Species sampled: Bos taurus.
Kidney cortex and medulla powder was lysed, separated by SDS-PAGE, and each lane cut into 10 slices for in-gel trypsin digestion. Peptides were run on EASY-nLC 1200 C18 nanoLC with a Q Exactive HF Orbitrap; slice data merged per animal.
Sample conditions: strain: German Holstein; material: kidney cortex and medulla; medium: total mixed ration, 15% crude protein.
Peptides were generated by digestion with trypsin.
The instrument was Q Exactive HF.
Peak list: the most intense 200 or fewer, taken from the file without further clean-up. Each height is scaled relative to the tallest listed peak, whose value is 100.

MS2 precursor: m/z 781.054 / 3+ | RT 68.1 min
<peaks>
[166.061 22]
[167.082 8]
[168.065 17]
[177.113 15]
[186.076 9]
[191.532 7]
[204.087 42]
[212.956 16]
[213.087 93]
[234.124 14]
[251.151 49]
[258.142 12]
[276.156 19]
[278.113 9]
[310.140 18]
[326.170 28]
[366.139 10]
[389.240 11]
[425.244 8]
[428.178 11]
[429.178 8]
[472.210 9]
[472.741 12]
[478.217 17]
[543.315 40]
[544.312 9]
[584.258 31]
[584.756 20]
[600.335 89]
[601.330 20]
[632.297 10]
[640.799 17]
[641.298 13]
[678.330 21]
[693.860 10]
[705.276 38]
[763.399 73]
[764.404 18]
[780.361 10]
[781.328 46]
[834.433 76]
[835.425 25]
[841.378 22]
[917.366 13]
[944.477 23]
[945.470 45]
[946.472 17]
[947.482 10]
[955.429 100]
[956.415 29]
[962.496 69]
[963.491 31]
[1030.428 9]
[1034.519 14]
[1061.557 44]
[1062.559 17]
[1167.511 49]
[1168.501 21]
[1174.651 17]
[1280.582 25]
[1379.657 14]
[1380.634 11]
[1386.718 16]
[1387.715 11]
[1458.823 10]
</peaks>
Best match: IHPASGDYNPDLVQAYGPGLEK
Confidence in the match: 99%
Chemical formula: C105H157N27O34
Cleavages seen: 12 of 21
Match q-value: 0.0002
Neutral mass: 2340.140 Da
Peaks accounted for: 213.087: int(PD); 251.151: b2; 258.142: y2-H2O; 276.156: y2; 278.113: int(YN); 326.170: int(PDL); 389.240: y3; 428.178: int(PASGD); 472.741: y9-H2O++; 478.217: b9++; 543.315: y5; 584.258: b11++; 584.756: b11++ iso1; 600.335: y6; 640.799: b12++; 641.298: b12++ iso1; 693.860: y13++; 763.399: y7; 764.404: y7 iso1; 834.433: y8; 841.378: b8; 944.477: y9-H2O; 945.470: y9-NH3; 946.472: y9-NH3 iso1; 947.482: y9-NH3 iso2; 955.429: b9; 962.496: y9; 963.491: y9 iso1; 1061.557: y10; 1062.559: y10 iso1; 1167.511: b11; 1174.651: y11; 1280.582: b12; 1379.657: b13; 1386.718: y13; 1387.715: y13 iso1